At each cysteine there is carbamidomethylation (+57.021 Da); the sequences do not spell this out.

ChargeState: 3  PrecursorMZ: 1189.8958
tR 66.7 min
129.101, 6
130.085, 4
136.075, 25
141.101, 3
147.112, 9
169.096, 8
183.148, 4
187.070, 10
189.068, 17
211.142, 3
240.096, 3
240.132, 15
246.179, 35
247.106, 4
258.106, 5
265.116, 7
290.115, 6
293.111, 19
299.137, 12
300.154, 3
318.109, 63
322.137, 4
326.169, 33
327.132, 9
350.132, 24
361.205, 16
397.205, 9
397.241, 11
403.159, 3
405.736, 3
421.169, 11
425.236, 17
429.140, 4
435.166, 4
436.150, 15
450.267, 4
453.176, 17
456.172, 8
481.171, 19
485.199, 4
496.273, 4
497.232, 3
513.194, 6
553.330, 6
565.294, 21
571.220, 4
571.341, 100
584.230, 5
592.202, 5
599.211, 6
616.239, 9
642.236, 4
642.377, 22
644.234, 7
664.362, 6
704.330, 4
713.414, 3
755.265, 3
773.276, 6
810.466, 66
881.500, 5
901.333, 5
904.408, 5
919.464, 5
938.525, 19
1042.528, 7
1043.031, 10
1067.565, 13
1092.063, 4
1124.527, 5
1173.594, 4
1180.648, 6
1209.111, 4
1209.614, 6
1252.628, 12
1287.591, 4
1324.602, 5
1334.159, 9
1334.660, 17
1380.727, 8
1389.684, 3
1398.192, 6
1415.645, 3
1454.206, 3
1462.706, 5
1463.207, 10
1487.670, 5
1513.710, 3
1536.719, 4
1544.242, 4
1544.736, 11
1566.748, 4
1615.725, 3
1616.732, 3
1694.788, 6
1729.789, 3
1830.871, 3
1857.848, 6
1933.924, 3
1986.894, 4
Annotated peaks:
147.112,y(1)
246.179,y(2)
361.205,y(3)
571.341,y(5)
642.377,y(6)
713.414,y(7)
810.466,y(8)
405.736,y(8)++
881.500,y(9)
938.525,y(10)
1067.565,y(11)
1180.648,y(12)
1380.727,y(14)
919.464,y(18)++
1042.528,y(20)++
1092.063,y(21)++
1173.594,y(22)++
1209.111,y(23)++
1252.628,y(24)++
1334.159,y(25)++
1398.192,y(26)++
1462.706,y(27)++
1544.242,y(28)++
189.068,b(2)
318.109,b(3)
481.171,b(4)
644.234,b(5)
773.276,b(6)
901.333,b(7)
129.101,y(1)-H2O
130.085,y(1)-NH3
553.330,y(5)-H2O
1389.684,y(26)-NH3++
1454.206,y(27)-NH3++
755.265,b(6)-H2O
290.115,a(3)
453.176,a(4)
616.239,a(5)
141.101,internal AP-CO
169.096,internal AP
183.148,internal PL-CO
187.070,internal GE
211.142,internal PL
240.096,internal EQ-H2O
240.132,internal APA
258.106,internal EQ
265.116,internal EY-CO
293.111,internal EY
299.137,internal YY-CO
300.154,internal IEG
322.137,internal YSA
326.169,internal PLD
327.132,internal YY
350.132,internal GEY
397.205,internal APLD
403.159,internal YEQ-H2O
421.169,internal YEQ
425.236,internal PLDV
450.267,internal PAAPL
456.172,internal EYY
485.199,internal YSAY
513.194,internal GEYY
565.294,internal PAAPLD
584.230,internal YYEQ
136.075,immonium Y
1043.031,y(20)++ isotope
1209.614,y(23)++ isotope
1334.660,y(25)++ isotope
1463.207,y(27)++ isotope
1544.736,y(28)++ isotope
Rank 1: MGEYYEQYSAYVFVRDADAEIEGAPAAPLDVK
Confidence: high, 99%
Other candidates: none close
Modifications: none | Elemental formula: C161H235N37O53S | Precursor error: +2.9 ppm | Share of listed intensity explained: 86% | Backbone bonds with an ion: 24 of 31 | Neutral mass: 3566.666 Da

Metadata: Biological source: Homo sapiens. Conditions of this sample: clinical group: histologically normal; time: fetal; material: heart; extract: basic reversed-phase peptide fractionation; method: basic reversed-phase fractionation, LTQ Orbitrap Elite; fraction: 02. Enzyme used for proteolysis: trypsin. The experiment used HCD for fragmentation.